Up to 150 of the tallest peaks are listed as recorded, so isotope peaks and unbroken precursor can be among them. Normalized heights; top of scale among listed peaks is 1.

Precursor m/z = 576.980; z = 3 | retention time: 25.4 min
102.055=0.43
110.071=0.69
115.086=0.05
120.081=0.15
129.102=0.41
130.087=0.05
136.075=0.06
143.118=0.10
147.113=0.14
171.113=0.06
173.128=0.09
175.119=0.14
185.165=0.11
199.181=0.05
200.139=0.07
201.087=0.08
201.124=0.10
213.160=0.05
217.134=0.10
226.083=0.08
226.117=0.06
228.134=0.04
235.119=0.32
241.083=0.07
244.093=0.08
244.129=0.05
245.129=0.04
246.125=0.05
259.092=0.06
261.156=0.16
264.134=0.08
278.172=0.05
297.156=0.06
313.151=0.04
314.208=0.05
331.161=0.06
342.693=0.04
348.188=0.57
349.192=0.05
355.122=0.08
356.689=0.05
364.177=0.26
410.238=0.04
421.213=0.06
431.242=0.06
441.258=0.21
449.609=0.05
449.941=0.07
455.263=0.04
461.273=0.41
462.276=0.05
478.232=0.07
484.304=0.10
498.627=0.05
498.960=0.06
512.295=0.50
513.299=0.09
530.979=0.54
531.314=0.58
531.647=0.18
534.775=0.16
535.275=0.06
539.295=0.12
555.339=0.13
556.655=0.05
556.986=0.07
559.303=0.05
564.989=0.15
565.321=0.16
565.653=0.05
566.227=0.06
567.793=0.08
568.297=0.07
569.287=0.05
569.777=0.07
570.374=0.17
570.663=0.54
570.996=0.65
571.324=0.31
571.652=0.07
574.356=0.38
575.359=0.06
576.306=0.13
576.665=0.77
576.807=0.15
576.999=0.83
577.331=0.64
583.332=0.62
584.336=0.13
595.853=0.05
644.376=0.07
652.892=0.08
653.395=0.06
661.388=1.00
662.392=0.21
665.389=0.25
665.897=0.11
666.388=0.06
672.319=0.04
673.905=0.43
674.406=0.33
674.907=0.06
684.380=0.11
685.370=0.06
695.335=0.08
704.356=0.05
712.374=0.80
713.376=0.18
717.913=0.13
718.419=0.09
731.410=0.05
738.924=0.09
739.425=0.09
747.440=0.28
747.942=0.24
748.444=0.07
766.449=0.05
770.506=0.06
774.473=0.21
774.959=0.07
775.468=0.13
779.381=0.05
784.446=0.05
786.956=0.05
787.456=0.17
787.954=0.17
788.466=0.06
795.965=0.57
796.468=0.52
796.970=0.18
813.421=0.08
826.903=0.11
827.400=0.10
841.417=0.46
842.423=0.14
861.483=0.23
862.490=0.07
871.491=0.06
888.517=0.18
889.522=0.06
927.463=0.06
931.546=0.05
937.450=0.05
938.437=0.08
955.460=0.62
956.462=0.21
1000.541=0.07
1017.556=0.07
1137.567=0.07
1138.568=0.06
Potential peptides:
1. NRGLAAEENLSLISNK (0.99)
Modified residues: none
Elemental formula: C72H125N23O26
Theoretical neutral mass: 1727.9166 Da
Explained intensity: 42%
Cleavages seen: 12 of 15
From protein: Uncharacterized protein (Amuc_1230, B2URH0)
Residues: 62-77
Species: Akkermansia muciniphila
Precursor neutral mass: 1727.918 Da
Order not fixed by the main ion series: N1-L4
Annotation:
102.055: Imm-E
129.102: y1-H2O
130.087: y1-NH3
143.118: GL-CO internal
147.113: y1
171.113: GL internal
173.128: LS-CO internal
200.139: NL-CO internal
201.087: AE internal
201.124: LS internal
226.083: EN-H2O internal
228.134: NL internal
241.083: EE-H2O internal
244.093: EN internal
244.129: y2-NH3
259.092: EE internal
261.156: y2
314.208: LSL internal
331.161: y3-NH3
348.188: y3
349.192: y3 isotope
356.689: b7 2+
421.213: b8 2+
441.258: b4
461.273: y4
462.276: y4 isotope
478.232: b9 2+
512.295: b5
513.299: b5 isotope
534.775: b10 2+
535.275: b10 2+ isotope
555.339: a6
569.287: b11-H2O 2+
569.777: b11-NH3 2+
574.356: y5
575.359: y5 isotope
583.332: b6
584.336: b6 isotope
661.388: y6
662.392: y6 isotope
684.380: a7
712.374: b7
713.376: b7 isotope
774.473: y7
813.421: a8
841.417: b8
842.423: b8 isotope
871.491: y8-NH3
888.517: y8
889.522: y8 isotope
927.463: a9
937.450: b9-H2O
938.437: b9-NH3
955.460: b9
956.462: b9 isotope
1017.556: y9
1137.567: b11-H2O
1138.568: b11-H2O isotope

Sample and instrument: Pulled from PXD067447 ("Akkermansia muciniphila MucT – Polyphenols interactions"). The material is from Akkermansia muciniphila ATCC BAA-835. Recorded for this sample: strain: MucT (ATCC BAA-835); material: cells; medium: basal medium; treatment: vehicle control; time: 21 h. Digestion enzyme: trypsin. MS2 spectra: HCD, acquired on Orbitrap Exploris 480.